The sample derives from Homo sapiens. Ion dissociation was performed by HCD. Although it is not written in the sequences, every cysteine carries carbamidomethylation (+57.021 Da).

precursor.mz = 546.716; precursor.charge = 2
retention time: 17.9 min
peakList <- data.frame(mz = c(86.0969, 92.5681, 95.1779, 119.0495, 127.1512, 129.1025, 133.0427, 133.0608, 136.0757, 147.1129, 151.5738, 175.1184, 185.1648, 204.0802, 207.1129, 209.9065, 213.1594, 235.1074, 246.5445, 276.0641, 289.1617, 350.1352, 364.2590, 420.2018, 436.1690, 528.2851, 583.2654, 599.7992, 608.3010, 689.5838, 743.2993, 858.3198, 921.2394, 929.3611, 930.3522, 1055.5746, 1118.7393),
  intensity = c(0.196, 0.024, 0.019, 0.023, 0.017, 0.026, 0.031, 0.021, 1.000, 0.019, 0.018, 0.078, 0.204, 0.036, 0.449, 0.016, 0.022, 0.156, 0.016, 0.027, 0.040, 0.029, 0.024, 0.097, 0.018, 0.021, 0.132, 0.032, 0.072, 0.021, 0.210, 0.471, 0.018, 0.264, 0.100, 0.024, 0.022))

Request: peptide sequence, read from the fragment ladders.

The precursor at m/z 546.716 with charge 2+ has a neutral mass of 1091.417 Da.

y series read C-terminus first; origin at water plus a proton (19.018):
y1 175.1184: +156.1006 = R
y2 289.1617: +114.0433 = N
y3 420.2018: +131.0401 = M
y4 583.2654: +163.0636 = Y
y5 743.2993: +160.0339 = C(+57.02)
y6 858.3198: +115.0205 = D
y7 929.3611: +71.0413 = A
Whole peptide (MH+) minus the last y ion: 163.06 = Y

b ladder, read from the N-terminal end, beginning with a proton (1.007):
b2 235.1074: +234.1001 = maybe A + Y, or F + S, or H + P; order not shown
b3 350.1352: +115.0278 = D

The matching peptide is YADCYMNR; 1091.416 Da is its calculated mass.

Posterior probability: 0.99
Ions assigned:
mz,ion
175.12,y1
289.16,y2
420.20,y3
583.27,y4
743.30,y5
858.32,y6
929.36,y7
235.11,b2
350.14,b3
207.11,a2
276.06,internal-DC
133.04,C(cam) immonium
136.08,Y immonium